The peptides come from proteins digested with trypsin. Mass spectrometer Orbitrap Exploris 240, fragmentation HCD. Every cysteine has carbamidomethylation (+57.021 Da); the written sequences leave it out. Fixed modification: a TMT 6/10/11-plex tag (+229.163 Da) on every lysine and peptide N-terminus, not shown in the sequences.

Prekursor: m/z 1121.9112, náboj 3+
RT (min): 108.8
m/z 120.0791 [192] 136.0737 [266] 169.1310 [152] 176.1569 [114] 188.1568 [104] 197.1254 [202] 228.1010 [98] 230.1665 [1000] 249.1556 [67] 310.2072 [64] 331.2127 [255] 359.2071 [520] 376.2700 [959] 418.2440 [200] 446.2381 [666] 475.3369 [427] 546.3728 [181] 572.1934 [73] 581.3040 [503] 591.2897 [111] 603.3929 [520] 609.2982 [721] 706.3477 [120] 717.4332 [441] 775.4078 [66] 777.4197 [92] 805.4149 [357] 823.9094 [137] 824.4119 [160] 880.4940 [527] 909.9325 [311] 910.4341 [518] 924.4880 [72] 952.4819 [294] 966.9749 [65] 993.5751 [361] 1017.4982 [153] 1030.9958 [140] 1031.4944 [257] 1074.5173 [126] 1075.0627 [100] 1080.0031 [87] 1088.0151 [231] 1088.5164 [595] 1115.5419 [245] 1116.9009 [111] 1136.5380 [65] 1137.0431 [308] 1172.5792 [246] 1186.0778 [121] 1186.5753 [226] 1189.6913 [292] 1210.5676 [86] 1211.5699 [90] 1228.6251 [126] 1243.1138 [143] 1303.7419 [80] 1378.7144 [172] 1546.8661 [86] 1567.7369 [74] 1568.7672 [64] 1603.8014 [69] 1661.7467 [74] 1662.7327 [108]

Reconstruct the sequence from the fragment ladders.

The precursor m/z of 1121.9112 at charge 3+ translates to a neutral mass of 3362.712 Da.

y series, read from the C-terminus, starting from water plus a proton (19.018):
y1 376.2700: +357.2522 = K(+229.16)
y2 475.3369: +99.0669 = V
y3 546.3728: +71.0359 = A
y4 603.3929: +57.0201 = G
y5 717.4332: +114.0403 = N
y6 880.4940: +163.0608 = Y
y7 993.5751: +113.0811 = L/I
y9 1189.6913: +196.1162 = a gap that could be P + V
y10 1303.7419: +114.0506 = N
The gap from the last y ion to the whole peptide (MH+) is 2059.98, which corresponds to a stretch that the mass alone does not identify

The b ladder begins at 1.007 (a proton) and is read from the N-terminus:
b1 359.2071: +358.1998 = E with the terminal +229.16
b2 446.2381: +87.0310 = S
b3 609.2982: +163.0601 = Y
b4 706.3477: +97.0495 = P
b5 805.4149: +99.0672 = V
b6 952.4819: +147.0670 = F
b7 1115.5419: +163.0600 = Y
b8 1228.6251: +113.0832 = L/I

Given the precursor mass, the b ion at 1228.6251 and the y ion at 1303.7419 break bonds that are 832.36 apart: a stretch that the mass alone does not identify

These singly charged ions give only part of the sequence: ESYPVFYL[832.36 Da]N[196.1162 Da]LYNGAVK. Leu and Ile weigh the same, so both are written L.

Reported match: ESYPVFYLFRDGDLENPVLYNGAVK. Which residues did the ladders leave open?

FRDGDLE accounts for the 832.36 gap (calc. 832.372).
PV accounts for the 196.1162 gap (calc. 196.121).
Calculated mass 3362.759 Da; observed 3362.712 Da.

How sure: 99%
Assigned peaks:
ion	m/z
tag ion	230.1665
y1	376.2700
b3	609.2982
b2	446.2381
y6	880.4940
b1	359.2071
y4	603.3929
b13 2+ isotope	910.4341
a3	581.3040
y5	717.4332
y2	475.3369
y7	993.5751
b5	805.4149
b13 2+	909.9325
b6	952.4819
y9	1189.6913
immonium Y	136.0737
b15 2+ isotope	1031.4944
a1	331.2127
b7	1115.5419
b16 2+	1088.0151
b18 2+ isotope	1186.5753
internal PV	197.1254
a2	418.2440
immonium F	120.0791
y3	546.3728
b11 2+ isotope	824.4119
internal PV-CO	169.1310
b15 2+	1030.9958
b11 2+	823.9094
b8	1228.6251
b18 2+	1186.0778
b4	706.3477
b3-H2O	591.2897
a5	777.4197
y10	1303.7419
a6	924.4880
b17 2+	1136.5380
internal PVL	310.2072